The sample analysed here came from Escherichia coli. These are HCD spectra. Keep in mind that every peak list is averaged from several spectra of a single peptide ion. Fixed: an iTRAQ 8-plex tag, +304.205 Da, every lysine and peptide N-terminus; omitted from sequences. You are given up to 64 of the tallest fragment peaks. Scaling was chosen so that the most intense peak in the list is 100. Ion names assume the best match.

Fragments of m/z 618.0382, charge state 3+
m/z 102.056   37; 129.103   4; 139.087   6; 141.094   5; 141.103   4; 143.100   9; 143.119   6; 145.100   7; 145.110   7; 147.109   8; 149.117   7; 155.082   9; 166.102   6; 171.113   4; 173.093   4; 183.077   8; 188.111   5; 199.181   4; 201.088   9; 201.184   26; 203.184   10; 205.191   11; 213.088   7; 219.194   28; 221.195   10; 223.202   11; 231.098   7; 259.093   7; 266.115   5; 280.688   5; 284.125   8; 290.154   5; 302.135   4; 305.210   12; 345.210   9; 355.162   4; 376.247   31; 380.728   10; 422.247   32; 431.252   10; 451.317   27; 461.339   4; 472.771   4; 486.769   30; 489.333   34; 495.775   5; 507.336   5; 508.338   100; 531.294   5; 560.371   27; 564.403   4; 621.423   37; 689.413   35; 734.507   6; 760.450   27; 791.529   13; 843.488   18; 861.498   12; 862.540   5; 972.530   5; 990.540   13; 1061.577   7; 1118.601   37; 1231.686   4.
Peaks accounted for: 451.32 = y1; 508.34 = y2; 621.42 = y3; 734.51 = y4; 791.53 = y5; 376.25 = b1; 489.33 = b2; 560.37 = b3; 689.41 = b4; 760.45 = b5; 861.50 = b6; 990.54 = b7; 1061.58 = b8; 1118.60 = b9; 1231.69 = b10; 843.49 = b6-18; 972.53 = b7-18; 461.34 = a2; 143.12 = GL-28 internal; 145.10 = AT-28 internal; 155.08 = AT-18 internal; 171.11 = GL internal; 173.09 = AT internal; 183.08 = AE-18 internal; 201.09 = AE internal; 213.09 = TE-18 internal; 231.10 = TE internal; 284.13 = EAT-18 internal; 302.14 = EAT internal; 102.06 = imm E; 305.21 = whole tag
Best hit: AIAEATEAGLLGK (high, 99%)
Mods: only the fixed ones
Calculated mass: 1851.0927 Da
Explained intensity: 65%
Protein match: NADH-quinone oxidoreductase subunit F (nuoF, P31979)
Position in protein: 146-158